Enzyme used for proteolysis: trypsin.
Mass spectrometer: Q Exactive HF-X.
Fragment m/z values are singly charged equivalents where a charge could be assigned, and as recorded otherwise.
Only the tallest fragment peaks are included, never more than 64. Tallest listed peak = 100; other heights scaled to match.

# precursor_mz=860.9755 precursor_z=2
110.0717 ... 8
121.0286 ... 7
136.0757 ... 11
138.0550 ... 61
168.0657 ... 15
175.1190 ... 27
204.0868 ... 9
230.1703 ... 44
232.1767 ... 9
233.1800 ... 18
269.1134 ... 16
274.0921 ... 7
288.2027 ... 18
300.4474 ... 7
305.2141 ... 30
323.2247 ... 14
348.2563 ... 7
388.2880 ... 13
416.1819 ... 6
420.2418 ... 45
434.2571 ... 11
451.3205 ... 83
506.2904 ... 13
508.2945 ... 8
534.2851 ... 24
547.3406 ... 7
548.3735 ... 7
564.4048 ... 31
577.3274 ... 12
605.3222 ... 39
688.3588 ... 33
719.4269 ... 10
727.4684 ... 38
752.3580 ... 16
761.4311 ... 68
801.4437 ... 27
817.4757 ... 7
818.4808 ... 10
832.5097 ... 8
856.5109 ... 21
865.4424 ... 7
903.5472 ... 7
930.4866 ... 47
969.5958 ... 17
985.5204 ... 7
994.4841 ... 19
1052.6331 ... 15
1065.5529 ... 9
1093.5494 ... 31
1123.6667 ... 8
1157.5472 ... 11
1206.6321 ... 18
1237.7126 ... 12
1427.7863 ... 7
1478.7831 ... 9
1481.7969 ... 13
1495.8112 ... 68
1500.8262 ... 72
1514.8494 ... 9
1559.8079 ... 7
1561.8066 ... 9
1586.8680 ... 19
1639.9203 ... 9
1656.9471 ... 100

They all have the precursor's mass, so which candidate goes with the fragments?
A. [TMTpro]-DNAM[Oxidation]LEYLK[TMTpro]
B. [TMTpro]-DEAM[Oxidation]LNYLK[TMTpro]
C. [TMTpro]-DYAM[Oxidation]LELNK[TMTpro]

Selected: A, [TMTpro]-DNAM[Oxidation]LEYLK[TMTpro]. In terms of matched b and y ions, the counts are 12 for A, 6 for B and 2 for C.

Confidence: 99%
Peak annotations: 451.32 = y(1), 930.49 = b(6)-CH4SO, 420.24 = b(1), 605.32 = b(3), 727.47 = y(3), 688.36 = b(4)-CH4SO, 564.40 = y(2), 1093.55 = b(7)-CH4SO, 305.21 = whole tag, 801.44 = b(5)-CH4SO, 534.29 = b(2), 856.51 = y(4), 994.48 = b(6), 1206.63 = b(8)-CH4SO, 969.60 = y(5), 752.36 = b(4), 1052.63 = y(6)-CH4SO, 506.29 = a(2), 1237.71 = y(8)-CH4SO, 577.33 = a(3), 1157.55 = b(7), 136.08 = Imm-Y, 1123.67 = y(7)-CH4SO, 865.44 = b(5)